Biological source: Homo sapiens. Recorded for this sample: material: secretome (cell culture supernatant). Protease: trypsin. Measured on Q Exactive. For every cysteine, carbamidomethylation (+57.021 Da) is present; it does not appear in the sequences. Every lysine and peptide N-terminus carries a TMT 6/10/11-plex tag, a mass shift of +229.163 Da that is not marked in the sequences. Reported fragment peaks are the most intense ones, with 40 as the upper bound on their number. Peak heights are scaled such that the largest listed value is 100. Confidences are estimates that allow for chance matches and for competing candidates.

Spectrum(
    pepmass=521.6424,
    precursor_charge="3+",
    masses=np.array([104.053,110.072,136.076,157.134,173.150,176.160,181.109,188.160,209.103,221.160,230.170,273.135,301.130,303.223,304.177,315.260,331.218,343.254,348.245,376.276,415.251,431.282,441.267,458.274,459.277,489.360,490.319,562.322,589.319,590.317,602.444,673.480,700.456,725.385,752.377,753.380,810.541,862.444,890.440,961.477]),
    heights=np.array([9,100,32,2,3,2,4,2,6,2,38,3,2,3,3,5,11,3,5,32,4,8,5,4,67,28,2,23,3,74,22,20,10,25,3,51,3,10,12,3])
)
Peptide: TQMYHALLK
Est. probability: 99%
Modified residues: only the fixed ones | Elemental formula: C66[13C]8H121N15[15N]2O17S | Mass error: -0.2 ppm | Matched intensity: 92% | Bonds covered: 8 of 8 | Source protein: Aldehyde oxidase (AOX1, Q06278) | Residues: 331-339 | Order taken from the database: none
Peak assignments: {"Imm-H": 110.07, "b3": 590.32, "b2": 459.28, "b4": 753.38, "cleaved tag": 230.17, "y1": 376.28, "Imm-Y": 136.08, "y2": 489.36, "a4": 725.39, "a3": 562.32, "y3": 602.44, "y4": 673.48, "b5": 890.44, "b1": 331.22, "a5": 862.44, "Imm-M": 104.05, "a2": 431.28, "int(HA)": 209.10, "b2-H2O": 441.27, "int(HA-CO)": 181.11, "int(YH-CO)": 273.14, "y5": 810.54, "b6": 961.48, "a1": 303.22, "int(YH)": 301.13}